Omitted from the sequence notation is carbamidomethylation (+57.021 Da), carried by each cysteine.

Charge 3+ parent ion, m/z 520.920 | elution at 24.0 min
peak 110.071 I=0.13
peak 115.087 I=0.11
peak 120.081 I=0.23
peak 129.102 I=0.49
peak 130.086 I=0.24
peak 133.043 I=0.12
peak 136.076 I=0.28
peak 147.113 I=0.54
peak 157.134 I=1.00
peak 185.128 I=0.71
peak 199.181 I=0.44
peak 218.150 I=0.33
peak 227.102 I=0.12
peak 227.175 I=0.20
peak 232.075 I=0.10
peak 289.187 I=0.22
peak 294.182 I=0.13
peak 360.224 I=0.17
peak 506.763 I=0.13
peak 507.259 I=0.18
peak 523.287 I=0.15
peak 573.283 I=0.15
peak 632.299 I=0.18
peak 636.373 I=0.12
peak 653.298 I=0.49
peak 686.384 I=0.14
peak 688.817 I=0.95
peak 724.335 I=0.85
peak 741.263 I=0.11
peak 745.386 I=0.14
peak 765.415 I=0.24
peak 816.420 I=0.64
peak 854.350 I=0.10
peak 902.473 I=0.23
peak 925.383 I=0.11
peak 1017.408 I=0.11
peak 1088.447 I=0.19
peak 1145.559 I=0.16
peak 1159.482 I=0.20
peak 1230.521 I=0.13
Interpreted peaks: 147.113 -> y1 | 218.150 -> y2 | 289.187 -> y3 | 360.224 -> y4 | 523.287 -> y5 | 636.373 -> y6 | 765.415 -> y7 | 902.473 -> y8 | 1145.559 -> y10 | 573.283 -> y10^2+ | 653.298 -> y11^2+ | 688.817 -> y12^2+ | 724.335 -> y13^2+ | 185.128 -> b2 | 925.383 -> b8 | 129.102 -> y1-H2O | 130.086 -> y1-NH3 | 506.763 -> y9-H2O^2+ | 507.259 -> y9-NH3^2+ | 157.134 -> a2 | 232.075 -> internal AC | 110.071 -> H immonium | 133.043 -> C(cam) immonium | 136.076 -> Y immonium
Possible identities:
1) LAACDQHELYAAAK - high, 99%
PTMs: only the fixed ones | Monoisotopic mass: 1559.7402 Da | Intensity explained: 72% | Bond coverage: 12 of 13 | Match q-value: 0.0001

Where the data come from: Digestion was done with trypsin. Acquisition details: instrument Orbitrap Exploris 480, fragmentation HCD.